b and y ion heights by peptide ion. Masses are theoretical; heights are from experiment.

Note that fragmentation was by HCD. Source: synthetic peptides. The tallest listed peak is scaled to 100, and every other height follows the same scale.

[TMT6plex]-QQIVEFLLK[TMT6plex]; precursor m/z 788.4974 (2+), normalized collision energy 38
358.229=82 (b1+)
375.260=7 (y4++)
376.276=95 (y1+)
486.287=100 (b2+)
489.360=53 (y2+)
599.371=74 (b3+)
602.444=32 (y3+)
698.440=49 (b4+)
749.512=42 (y4+)
827.482=61 (b5+)
878.555=37 (y5+)
974.551=42 (b6+)
977.623=42 (y6+)
1087.635=34 (b7+)
1090.707=16 (y7+)
1200.719=17 (b8+)
1218.766=19 (y8+)

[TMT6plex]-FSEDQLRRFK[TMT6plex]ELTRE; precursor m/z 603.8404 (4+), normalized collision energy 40
148.060=10 (y1+)
304.162=5 (y2+)
377.239=13 (b1+)
464.271=13 (b2+)
502.801=8 (y6++)
518.293=15 (y4+)
526.321=33 (y10+++)
553.296=8 (b7++)
569.007=69 (y11+++)
576.335=15 (y7++)
607.349=15 (y12+++)
632.356=5 (b11+++)
654.385=5 (y8++)
703.733=36 (b13+++)
708.340=100 (b4+)
836.399=8 (b5+)

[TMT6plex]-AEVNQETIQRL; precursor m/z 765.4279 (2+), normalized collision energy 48
132.102=3 (y1+)
288.203=7 (y2+)
301.207=47 (b1+)
416.262=10 (y3+)
430.250=100 (b2+)
529.318=39 (b3+)
630.393=5 (y5+)
643.361=36 (b4+)
771.420=15 (b5+)
900.462=9 (b6+)
1001.510=4 (b7+)
1100.606=1 (y9+)
1242.653=1 (b9+)

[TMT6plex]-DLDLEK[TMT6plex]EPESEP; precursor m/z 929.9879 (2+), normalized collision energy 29
116.071=2 (y1+)
345.197=10 (b1+)
458.281=4 (b2+)
558.241=5 (y5+)
573.308=19 (b3+)
586.850=6 (b6++)
651.371=28 (b7++)
686.392=3 (b4+)
699.898=3 (b8++)
764.419=29 (b9++)
807.935=15 (b10++)
815.435=7 (b5+)
872.456=100 (b11++)
1044.541=3 (y7+)
1172.693=2 (b6+)
1173.584=2 (y8+)
1286.668=7 (y9+)
1301.735=6 (b7+)
1401.695=1 (y10+)
1514.779=2 (y11+)

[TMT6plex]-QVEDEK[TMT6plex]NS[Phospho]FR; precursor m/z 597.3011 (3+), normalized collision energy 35
120.081=8 (immonium F)
175.119=100 (y1+)
322.187=78 (y2+)
358.229=39 (b1+)
457.297=19 (b2+)
586.340=21 (b3+)
594.337=51 (b6++)
651.359=39 (b7++)
701.367=93 (b4+)
830.409=14 (b5+)

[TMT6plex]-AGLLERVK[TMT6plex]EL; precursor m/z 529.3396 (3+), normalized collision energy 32
132.102=5 (y1+)
261.145=3 (y2+)
301.207=11 (b1+)
358.229=10 (b2+)
359.239=3 (y4++)
435.274=48 (b6++)
437.290=100 (y5++)
471.313=56 (b3+)
484.808=3 (b7++)
501.811=6 (y6++)
558.353=5 (y7++)
584.397=46 (b4+)
614.895=3 (y8++)
618.402=32 (y3+)
643.406=17 (y9++)
713.440=25 (b5+)
717.471=30 (y4+)

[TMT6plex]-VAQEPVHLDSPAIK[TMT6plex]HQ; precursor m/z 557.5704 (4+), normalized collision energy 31
147.076=23 (y1+)
284.135=40 (y2+)
321.200=12 (y3++)
329.239=5 (b1+)
377.742=7 (y4++)
400.276=7 (b2+)
413.261=2 (y5++)
458.928=74 (y10+++)
461.787=12 (y6++)
491.951=2 (y11+++)
495.782=47 (b7++)
505.303=25 (y7++)
524.302=36 (y12+++)
528.334=18 (b3+)
552.324=19 (b8++)
562.817=32 (y8++)
609.838=30 (b9++)
619.359=46 (y9++)
633.681=3 (y15+++)
641.393=17 (y3+)
648.715=100 (b14+++)
653.354=28 (b10++)
657.377=68 (b4+)
687.888=47 (y10++)
694.402=25 (b15+++)
701.880=3 (b11++)
737.399=28 (b12++)
754.430=4 (b5+)
785.949=7 (y12++)
793.941=3 (b13++)
825.514=9 (y5+)
853.498=32 (b6+)
922.567=2 (y6+)
1009.599=2 (y7+)
1124.626=2 (y8+)